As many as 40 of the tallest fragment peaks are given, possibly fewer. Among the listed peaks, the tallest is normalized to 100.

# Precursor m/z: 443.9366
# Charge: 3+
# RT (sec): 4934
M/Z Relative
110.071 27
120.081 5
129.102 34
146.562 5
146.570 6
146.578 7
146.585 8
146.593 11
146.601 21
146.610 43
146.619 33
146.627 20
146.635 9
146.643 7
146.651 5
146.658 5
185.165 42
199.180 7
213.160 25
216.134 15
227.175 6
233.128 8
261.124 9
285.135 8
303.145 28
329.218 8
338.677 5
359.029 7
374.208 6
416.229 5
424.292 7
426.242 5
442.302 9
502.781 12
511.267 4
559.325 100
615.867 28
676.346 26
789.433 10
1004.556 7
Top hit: VLISKLPYIHF - 99%
Modified residues: none
Formula: C67H104N14O14
Monoisotopic mass: 1328.7856 Da
Precursor mass error: +1.7 ppm
Bonds covered: 7 of 10
Source protein: Protein DENND6A (DENND6A, Q8IWF6)
Location: 174-184
Annotated peaks:
m/z 110.071: imm(H)
m/z 120.081: imm(F)
m/z 185.165: a2
m/z 199.180: internal LI-CO
m/z 213.160: b2
m/z 216.134: internal SK
m/z 227.175: internal LI
m/z 233.128: internal PY-CO
m/z 261.124: internal PY
m/z 285.135: y2-H2O
m/z 303.145: y2
m/z 329.218: internal ISK
m/z 338.677: y5 2+
m/z 374.208: internal LPY
m/z 416.229: y3
m/z 442.302: internal LISK
m/z 502.781: y8 2+
m/z 511.267: internal PYIH
m/z 559.325: y9 2+
m/z 615.867: y10 2+
m/z 676.346: y5
m/z 789.433: y6
m/z 1004.556: y8

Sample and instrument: Sample from Homo sapiens. Which protease was used? None; the peptides were measured undigested. Mass spectrometer Orbitrap Fusion, fragmentation HCD.